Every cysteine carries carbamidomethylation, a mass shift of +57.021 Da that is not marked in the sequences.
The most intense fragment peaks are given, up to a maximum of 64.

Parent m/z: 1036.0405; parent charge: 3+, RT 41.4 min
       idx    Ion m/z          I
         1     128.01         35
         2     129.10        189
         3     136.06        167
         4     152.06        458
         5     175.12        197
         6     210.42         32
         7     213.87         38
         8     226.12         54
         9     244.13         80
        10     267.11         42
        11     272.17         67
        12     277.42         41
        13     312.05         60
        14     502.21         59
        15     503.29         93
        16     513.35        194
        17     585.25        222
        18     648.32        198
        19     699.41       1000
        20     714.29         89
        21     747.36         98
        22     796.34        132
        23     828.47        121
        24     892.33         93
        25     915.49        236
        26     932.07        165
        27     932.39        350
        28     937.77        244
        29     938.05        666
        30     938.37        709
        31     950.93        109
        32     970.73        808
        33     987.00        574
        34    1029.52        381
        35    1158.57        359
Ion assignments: 175.12 [y1 +R] | 503.29 [y4 +TNI] | 699.41 [y6 +PV] | 915.49 [y8 +SE] | 1029.52 [y9 +N] | 1158.57 [y10 +E] | 648.32 [y11^2+ +H] | 796.34 [y13^2+ +S(ph)E] | 244.13 [b2 +KD] | 502.21 [b4 +EE] | 747.36 [y13-H3PO4^2+] | 226.12 [b2-H2O] | 585.25 [b5-H3PO4] | 714.29 [b6-H3PO4] | 267.11 [int(EH)]
Peptide candidates:
1. KDEET(ph)EES(ph)EYDS(ph)EHENSEPVTNIR [uncertain]
2. KDEETEES(ph)EY(ph)DS(ph)EHENSEPVTNIR [outside chance]
3. KDEET(ph)EESEY(ph)DS(ph)EHENSEPVTNIR [outside chance]
Species: Homo sapiens

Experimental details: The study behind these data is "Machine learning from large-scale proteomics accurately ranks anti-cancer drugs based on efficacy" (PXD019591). Sample from Homo sapiens. Proteomic and phosphoproteomic profiling of a panel of AML, esophageal and hepatocellular carcinoma cell lines, each grown in three independent cultures, to train a machine learning model that ranks anti-cancer drugs by efficacy. Runs are basal profiles without drug treatment. The sample: material: cancer cell line. Enzyme used for proteolysis: trypsin. The mass spectrometer used for acquisition was Q Exactive Plus.